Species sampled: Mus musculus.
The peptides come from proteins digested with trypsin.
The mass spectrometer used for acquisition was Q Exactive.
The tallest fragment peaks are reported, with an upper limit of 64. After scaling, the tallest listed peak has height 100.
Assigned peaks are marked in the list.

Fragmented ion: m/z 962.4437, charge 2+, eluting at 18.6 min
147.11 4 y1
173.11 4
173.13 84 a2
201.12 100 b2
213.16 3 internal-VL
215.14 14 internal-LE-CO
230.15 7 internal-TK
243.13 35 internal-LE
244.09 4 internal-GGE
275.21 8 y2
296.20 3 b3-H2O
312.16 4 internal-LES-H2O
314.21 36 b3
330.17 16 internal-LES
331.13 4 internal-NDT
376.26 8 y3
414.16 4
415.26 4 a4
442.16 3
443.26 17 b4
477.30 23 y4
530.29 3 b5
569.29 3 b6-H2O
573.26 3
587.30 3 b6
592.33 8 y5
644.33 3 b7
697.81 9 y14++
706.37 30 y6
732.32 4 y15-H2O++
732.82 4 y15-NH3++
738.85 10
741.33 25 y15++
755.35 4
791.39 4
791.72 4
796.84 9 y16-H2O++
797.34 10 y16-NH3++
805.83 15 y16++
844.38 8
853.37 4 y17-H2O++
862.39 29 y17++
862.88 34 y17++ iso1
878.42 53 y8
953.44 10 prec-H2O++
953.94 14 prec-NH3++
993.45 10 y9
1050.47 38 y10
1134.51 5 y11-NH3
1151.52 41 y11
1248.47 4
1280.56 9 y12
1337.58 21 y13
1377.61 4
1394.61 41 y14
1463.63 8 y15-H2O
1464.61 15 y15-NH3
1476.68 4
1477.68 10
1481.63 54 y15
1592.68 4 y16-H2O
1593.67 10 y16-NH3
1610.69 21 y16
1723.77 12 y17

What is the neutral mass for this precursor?
Result 1922.873 Da; calc: (m/z − 1.00728) × 2.

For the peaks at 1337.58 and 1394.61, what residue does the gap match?
The gap equals 57.03 and corresponds to glycine (G), which has a residue mass of 57.02.

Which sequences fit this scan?
TVLESGGETGDGDNDTTKK
Confidence: 99%
Other contenders: none in contention

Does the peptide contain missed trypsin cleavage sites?
The peptide has 1, after K18.

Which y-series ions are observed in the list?
y1, y2, y3, y4, y5, y6, y8, y9, y10, y11, y12, y13, y14, y15, y16 and y17.

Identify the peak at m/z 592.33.
At m/z 592.33 the ion is y5, which denotes the last 5 residues (DTTKK), charge 1+.

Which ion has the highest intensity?
Peak m/z 201.12 -> b2: the first 2 residues (TV), charge 1+.